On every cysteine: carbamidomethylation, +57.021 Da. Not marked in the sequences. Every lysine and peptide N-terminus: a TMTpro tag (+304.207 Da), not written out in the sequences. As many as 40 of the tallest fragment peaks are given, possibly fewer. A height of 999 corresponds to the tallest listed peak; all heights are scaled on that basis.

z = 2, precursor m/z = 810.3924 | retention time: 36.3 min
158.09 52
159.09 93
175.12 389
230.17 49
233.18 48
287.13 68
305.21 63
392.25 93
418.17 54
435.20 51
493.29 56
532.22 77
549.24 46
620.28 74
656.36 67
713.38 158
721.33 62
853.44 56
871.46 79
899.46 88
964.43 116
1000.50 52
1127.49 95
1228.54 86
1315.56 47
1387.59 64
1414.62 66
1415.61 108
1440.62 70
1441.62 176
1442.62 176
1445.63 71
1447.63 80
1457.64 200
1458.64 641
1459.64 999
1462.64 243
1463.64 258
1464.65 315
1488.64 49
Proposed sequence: STYGWTANMER, probability 99%
PTMs: only the fixed ones | Molecular formula: C64[13C]7H107N17[15N]2O22S | Mass error: -2.0 ppm | Bonds covered: 9 of 10 | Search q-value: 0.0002
What each peak is: 175.12 = y1 | 435.20 = y3 | 549.24 = y4 | 620.28 = y5 | 721.33 = y6 | 964.43 = y8 | 1127.49 = y9 | 1228.54 = y10 | 392.25 = b1 | 493.29 = b2 | 656.36 = b3 | 713.38 = b4 | 899.46 = b5 | 1000.50 = b6 | 158.09 = y1-NH3 | 287.13 = y2-NH3 | 418.17 = y3-NH3 | 532.22 = y4-NH3 | 871.46 = a5 | 159.09 = immonium W | 305.21 = intact tag

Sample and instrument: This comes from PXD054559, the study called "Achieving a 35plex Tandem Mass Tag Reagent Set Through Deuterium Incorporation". The sample derives from Homo sapiens. The sample: material: cells. Digestion: trypsin. Tandem mass spectra were obtained by HCD.